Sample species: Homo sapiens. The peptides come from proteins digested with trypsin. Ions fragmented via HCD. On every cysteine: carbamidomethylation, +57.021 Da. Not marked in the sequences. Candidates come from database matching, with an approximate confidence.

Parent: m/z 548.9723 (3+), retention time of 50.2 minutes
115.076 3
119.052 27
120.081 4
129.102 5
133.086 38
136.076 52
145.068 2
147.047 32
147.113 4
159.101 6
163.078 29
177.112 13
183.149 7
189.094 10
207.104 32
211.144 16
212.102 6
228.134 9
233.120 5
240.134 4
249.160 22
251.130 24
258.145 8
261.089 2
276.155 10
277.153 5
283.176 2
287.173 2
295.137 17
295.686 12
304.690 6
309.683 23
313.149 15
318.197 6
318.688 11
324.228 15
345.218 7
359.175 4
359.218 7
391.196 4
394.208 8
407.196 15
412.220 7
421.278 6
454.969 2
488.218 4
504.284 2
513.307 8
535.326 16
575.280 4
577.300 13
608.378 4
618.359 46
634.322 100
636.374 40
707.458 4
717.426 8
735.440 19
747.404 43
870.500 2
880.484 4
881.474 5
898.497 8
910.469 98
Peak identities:
ion	m/z
y1-18	129.102
Imm-Y	136.076
y1	147.113
a2	183.149
b2	211.144
int(PN)	212.102
int(IGG)	228.134
int(YI-28)	249.160
y2-18	258.145
int(ME)	261.089
y2	276.155
int(YI)	277.153
int(PNT-18)	295.137
int(PNT)	313.149
b3	324.228
int(GGLM)	359.175
int(YIGG)	391.196
y3	407.196
int(PNTV)	412.220
b4	421.278
b5	535.326
int(PNTVY)	575.280
y5	577.300
a6	608.378
b6-18	618.359
y6	634.322
b6	636.374
b7-18	717.426
b7	735.440
y7	747.404
b8-18	880.484
b8-17	881.474
b8	898.497
y8	910.469
What it could be:
1. PLLPNTVYIGGLMEK (0.99)
PTMs: none | Theoretical neutral mass: 1643.8957 Da | Error: -0.4 ppm | Matched intensity: 66% | Backbone bonds with an ion: 12 of 14 | Taxon: Homo sapiens | Measured neutral mass: 1643.895 Da | Order not fixed by the main ion series: P1-L2, G11-L12